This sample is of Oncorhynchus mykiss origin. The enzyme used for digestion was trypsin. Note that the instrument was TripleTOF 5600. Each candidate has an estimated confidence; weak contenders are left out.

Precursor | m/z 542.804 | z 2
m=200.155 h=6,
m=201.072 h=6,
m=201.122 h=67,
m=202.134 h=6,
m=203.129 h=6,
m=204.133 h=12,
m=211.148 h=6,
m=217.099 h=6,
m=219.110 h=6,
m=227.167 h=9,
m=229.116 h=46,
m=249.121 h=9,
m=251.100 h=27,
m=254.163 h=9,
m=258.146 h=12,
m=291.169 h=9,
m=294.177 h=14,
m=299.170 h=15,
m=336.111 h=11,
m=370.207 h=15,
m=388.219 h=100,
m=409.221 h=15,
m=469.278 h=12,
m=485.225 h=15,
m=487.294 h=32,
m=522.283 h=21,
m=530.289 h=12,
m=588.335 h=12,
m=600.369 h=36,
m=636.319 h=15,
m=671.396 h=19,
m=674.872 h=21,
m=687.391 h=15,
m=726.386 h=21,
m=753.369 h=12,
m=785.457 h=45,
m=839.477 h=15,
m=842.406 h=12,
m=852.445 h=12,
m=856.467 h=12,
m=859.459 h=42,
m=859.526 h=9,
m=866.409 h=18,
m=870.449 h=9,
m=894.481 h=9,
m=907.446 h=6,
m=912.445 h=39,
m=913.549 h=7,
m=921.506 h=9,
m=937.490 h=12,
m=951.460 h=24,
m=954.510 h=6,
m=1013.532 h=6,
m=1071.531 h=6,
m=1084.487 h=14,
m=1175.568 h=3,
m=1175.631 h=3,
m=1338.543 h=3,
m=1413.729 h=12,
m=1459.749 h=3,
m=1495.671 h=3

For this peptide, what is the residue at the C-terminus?
K, that is, lysine.

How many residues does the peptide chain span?
Residue count: 11.

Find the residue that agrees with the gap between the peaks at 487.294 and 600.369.
Here the gap is 113.075, a match for leucine or isoleucine (L/I) with its residue mass of 113.084.

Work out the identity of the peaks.
204.133 -> y2 +GK, 291.169 -> y3 +S, 388.219 -> y4 +P, 487.294 -> y5 +V, 600.369 -> y6 +L, 671.396 -> y7 +A, 785.457 -> y8 +N, 229.116 -> b2 +DL, 370.207 -> y4-H2O, 469.278 -> y5-H2O, 839.477 -> y9-NH3, 201.122 -> a2, 299.170 -> LAN internal

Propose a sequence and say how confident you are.
DLANALVPSGK
Estimated probability: 0.99

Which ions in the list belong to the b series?
b2.